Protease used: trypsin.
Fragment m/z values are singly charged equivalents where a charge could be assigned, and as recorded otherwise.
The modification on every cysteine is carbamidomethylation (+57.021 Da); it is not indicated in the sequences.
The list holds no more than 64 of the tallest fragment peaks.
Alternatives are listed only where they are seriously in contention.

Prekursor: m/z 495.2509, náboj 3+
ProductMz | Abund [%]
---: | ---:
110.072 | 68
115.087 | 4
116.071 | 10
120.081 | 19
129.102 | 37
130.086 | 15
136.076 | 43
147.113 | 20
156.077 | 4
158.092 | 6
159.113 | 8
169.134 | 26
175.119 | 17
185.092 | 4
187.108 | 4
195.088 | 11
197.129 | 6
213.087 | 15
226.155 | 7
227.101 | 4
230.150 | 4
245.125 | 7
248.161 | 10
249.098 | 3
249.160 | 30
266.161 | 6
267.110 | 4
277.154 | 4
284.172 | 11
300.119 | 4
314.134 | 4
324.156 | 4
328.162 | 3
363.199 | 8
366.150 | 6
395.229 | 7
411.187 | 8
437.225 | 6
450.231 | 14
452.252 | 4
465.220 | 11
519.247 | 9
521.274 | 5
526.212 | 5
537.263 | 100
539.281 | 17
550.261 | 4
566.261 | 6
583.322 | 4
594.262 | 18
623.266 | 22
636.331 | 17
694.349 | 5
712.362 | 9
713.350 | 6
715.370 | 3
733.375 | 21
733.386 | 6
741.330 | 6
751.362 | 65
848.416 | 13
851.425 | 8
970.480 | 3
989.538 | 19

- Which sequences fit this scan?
  #1 KPPESPDPVSSTSR (confidence 99%)

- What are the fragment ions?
  158.09	y(1)-NH3
175.12	y(1)
226.16	b(2)
245.13	y(2)-NH3
300.12	int(SPD)
314.13	int(PES)
324.16	int(PPE)
363.20	y(3)
411.19	int(PPES)
450.23	y(4)
452.25	b(4)
519.25	y(5)-H2O
521.27	b(5)-H2O
526.21	int(PESPD)
537.26	y(5)
539.28	b(5)
623.27	int(PPESPD)
636.33	b(6)
715.37	y(7)-H2O
733.39	y(7)
751.36	b(7)
848.42	b(8)

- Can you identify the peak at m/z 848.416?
  m/z 848.416 is identified as b(8), representing the first 8 residues (KPPESPDP), charge 1+.

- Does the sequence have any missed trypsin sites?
  No missed cleavages.